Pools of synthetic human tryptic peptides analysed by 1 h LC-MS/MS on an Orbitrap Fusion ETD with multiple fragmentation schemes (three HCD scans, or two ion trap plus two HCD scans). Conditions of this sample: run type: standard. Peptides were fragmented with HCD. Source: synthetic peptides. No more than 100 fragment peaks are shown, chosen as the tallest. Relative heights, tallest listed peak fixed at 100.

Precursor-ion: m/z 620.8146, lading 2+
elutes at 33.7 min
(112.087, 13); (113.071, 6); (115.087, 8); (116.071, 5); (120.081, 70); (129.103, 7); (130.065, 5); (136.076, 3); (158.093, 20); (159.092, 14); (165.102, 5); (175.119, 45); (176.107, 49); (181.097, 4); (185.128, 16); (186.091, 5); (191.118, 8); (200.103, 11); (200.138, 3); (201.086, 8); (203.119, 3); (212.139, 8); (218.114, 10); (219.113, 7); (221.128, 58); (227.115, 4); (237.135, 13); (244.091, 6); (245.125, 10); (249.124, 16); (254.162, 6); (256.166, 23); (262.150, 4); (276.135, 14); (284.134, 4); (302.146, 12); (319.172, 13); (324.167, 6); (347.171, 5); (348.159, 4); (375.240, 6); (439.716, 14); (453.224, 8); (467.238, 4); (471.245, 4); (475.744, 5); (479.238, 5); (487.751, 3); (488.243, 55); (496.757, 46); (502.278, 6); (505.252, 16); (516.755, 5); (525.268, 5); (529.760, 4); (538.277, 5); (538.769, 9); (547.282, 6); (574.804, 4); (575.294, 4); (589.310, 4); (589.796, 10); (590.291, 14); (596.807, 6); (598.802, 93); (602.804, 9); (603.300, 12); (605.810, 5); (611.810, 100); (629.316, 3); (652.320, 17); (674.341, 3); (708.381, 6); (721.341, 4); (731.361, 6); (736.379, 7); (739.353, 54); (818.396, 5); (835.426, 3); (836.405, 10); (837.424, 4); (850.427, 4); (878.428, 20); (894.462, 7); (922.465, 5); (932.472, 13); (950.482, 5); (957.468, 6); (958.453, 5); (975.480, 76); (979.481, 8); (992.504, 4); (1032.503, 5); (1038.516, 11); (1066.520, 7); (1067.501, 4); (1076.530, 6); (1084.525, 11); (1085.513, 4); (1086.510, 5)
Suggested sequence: FTPRSFWGSR (near certain)
Chemical formula: C58H81N17O14
Error: -0.2 ppm
Explained intensity: 60%
Backbone bonds with an ion: 8 of 9
Order taken from the database: P3-R4
Fragment ions: R-17 immonium = 112.087, F immonium = 120.081, y1-17 = 158.093, W immonium = 159.092, y1 = 175.119, a2 = 221.128, y2-17 = 245.125, b2 = 249.124, int. PR = 254.162, y2 = 262.150, y3-17 = 302.146, y3 = 319.172, y7-17^2 = 439.716, b7-17^2 = 453.224, y8-18^2 = 487.751, y8-17^2 = 488.243, y8^2 = 496.757, b4 = 502.278, y4 = 505.252, y9-18^2 = 538.277, y9-17^2 = 538.769, y9^2 = 547.282, b5 = 589.310, p-18^2 = 611.810, y5 = 652.320, int. PRSFW = 674.341, a6 = 708.381, y6-18 = 721.341, int. PRSFWG = 731.361, b6 = 736.379, y6 = 739.353, y7-17 = 878.428, a7 = 894.462, b7 = 922.465, y8-17 = 975.480, b8 = 979.481, y8 = 992.504, a9 = 1038.516, b9 = 1066.520, y9-17 = 1076.530